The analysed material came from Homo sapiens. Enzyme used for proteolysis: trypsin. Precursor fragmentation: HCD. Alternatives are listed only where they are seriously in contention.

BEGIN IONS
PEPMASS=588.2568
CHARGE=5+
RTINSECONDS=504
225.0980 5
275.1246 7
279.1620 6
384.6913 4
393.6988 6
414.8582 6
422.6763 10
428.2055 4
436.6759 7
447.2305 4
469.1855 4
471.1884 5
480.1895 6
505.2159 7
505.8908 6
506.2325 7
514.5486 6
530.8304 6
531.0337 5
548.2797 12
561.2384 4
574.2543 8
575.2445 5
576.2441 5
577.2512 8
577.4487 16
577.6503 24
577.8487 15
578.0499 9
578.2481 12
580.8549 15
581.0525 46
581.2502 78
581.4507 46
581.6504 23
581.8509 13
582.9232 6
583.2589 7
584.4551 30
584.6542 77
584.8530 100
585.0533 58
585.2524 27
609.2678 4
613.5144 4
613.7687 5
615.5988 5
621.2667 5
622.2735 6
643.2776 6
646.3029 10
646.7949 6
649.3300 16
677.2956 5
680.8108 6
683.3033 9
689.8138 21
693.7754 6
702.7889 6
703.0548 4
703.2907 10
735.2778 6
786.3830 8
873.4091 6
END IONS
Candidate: QGYHHEHSVDSSGHSGSHHSHTTSQGR at M+1 (0.80) / Q[Deamidated]GYHHEHSVDSSGHSGSHHSHTTSQGR (0.05)
The extra dalton could be deamidation or an isotope peak.
Protein's organism: Homo sapiens
Fragment annotation (first sequence):
ion	m/z
y4	447.2305
y5	548.2797
y6	649.3300
y7	786.3830
y7++	393.6988
y8	873.4091
y12++	646.3029
y13++	689.8138
y14+++	505.8908
y17+++	582.9232
y18+++	621.2667
y20+++	683.3033
y7-H2O++	384.6913
y8-H2O++	428.2055
y11-NH3++	609.2678
y13-H2O++	680.8108
b4-NH3	469.1855
b6-NH3	735.2778
b7-NH3++	436.6759
b8-NH3++	480.1895
b13-NH3++	702.7889
precursor-H2O^5	584.4551
precursor-NH3^5	584.6542
y17+++ 13C	583.2589
precursor-NH3^5 13C	584.8530
precursor-NH3^5 13C2	585.0533
precursor-NH3^5 13C3	585.2524
b13-NH3++ 13C	703.2907